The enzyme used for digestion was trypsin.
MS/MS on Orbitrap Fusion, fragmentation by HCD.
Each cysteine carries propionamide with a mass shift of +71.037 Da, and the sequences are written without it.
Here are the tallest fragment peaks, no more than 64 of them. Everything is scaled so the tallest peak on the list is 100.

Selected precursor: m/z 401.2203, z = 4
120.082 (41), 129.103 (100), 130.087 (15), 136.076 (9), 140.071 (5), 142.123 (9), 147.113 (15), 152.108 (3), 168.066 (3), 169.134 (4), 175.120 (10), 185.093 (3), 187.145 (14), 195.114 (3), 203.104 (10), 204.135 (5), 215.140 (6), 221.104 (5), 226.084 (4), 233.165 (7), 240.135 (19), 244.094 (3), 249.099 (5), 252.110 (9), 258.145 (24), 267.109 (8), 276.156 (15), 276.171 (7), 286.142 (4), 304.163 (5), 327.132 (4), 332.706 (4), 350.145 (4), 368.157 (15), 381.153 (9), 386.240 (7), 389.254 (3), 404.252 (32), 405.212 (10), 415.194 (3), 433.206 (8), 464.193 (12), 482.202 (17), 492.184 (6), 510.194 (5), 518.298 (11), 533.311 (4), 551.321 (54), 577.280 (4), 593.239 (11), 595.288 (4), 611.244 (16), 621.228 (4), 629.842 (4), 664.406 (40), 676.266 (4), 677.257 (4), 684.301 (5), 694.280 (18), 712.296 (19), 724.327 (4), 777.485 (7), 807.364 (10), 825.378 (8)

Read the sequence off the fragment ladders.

For precursor m/z 401.2203 and charge 4+: neutral mass 1600.852 Da.

y series read C-terminus first; origin at water plus a proton (19.018):
y1 147.113: +128.095 = K
y2 276.156: +129.043 = E
y3 404.252: +128.096 = K
y4 551.321: +147.069 = F
y5 664.406: +113.085 = L/I
y6 777.485: +113.079 = L/I
Spacing between the final y ion and MH+: 824.37 = a gap, not read here

For the b series, read from the N-terminus and start from a proton (1.007):
b2 215.140: +214.133 = a gap consistent with L/I + T
b? 595.288: +380.148 = a gap, not read here
b? 724.327: +129.039 = E
b? 825.378: +101.051 = T

Result: [gap 214.133][gap 380.148]ETLLFKEK, incomplete where a mass is shown. Each L may be isoleucine.

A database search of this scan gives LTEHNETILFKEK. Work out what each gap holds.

The gap of 214.133 is LT, calculated 214.132.
The gap of 380.148 is EHN, calculated 380.144.
The peptide's calculated mass is 1600.846 Da.

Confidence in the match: confident
Peak identities: 120.082: imm. F, 129.103: y1-H2O, 130.087: y1-NH3, 147.113: y1, 187.145: a2, 215.140: b2, 226.084: int NE-H2O, 244.094: int NE, 249.099: int EH-H2O, 252.110: int HN, 258.145: y2-H2O, 267.109: int EH, 276.156: y2, 276.171: int FK, 332.706: y5(2+), 350.145: int TEH-H2O, 368.157: int TEH, 381.153: int EHN, 386.240: y3-H2O, 389.254: y6(2+), 404.252: y3, 405.212: int FKE, 482.202: int TEHN, 510.194: int EHNE, 518.298: int LFKE, 533.311: y4-H2O, 551.321: y4, 577.280: b5-H2O, 595.288: b5, 629.842: y10(2+), 664.406: y5, 724.327: b6, 777.485: y6, 807.364: b7-H2O, 825.378: b7